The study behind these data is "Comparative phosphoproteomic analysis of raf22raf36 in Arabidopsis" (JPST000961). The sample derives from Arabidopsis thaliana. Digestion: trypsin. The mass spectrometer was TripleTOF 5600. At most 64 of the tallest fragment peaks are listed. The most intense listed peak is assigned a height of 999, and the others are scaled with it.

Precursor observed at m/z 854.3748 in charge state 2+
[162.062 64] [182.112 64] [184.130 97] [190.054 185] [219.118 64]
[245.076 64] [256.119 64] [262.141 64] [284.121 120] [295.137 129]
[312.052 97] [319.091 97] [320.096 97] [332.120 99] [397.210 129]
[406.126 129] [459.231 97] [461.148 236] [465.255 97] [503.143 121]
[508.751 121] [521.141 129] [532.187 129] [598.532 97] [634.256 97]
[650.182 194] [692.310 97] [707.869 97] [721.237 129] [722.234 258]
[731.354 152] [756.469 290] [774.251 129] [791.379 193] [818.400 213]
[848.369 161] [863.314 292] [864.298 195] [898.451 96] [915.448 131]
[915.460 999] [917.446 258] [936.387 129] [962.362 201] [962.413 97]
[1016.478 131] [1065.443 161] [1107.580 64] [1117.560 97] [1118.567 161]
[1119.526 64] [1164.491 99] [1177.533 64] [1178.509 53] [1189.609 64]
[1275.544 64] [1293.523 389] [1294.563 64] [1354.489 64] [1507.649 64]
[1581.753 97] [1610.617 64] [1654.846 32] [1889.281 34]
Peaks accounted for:
m/z 262.141: y2 +DK
m/z 692.310: y6
m/z 936.387: y8 +DE
m/z 1065.443: y9 +E
m/z 1164.491: y10 +V
m/z 1293.523: y11 +E
m/z 1507.649: y13 +TI
m/z 1275.544: y11-H2O
m/z 284.121: b3-H2O
m/z 397.210: b4-H2O
Best hit: AETIEVEDEDESVDK [90%]
Modified residues: none
Chemical formula: C69H110N16O34
Error: -1.2 ppm
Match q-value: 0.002
Observed mass: 1706.735 Da
Stretches of unproven order: A1-E2, T3-I4, D8-E9, D10-V13, D14-K15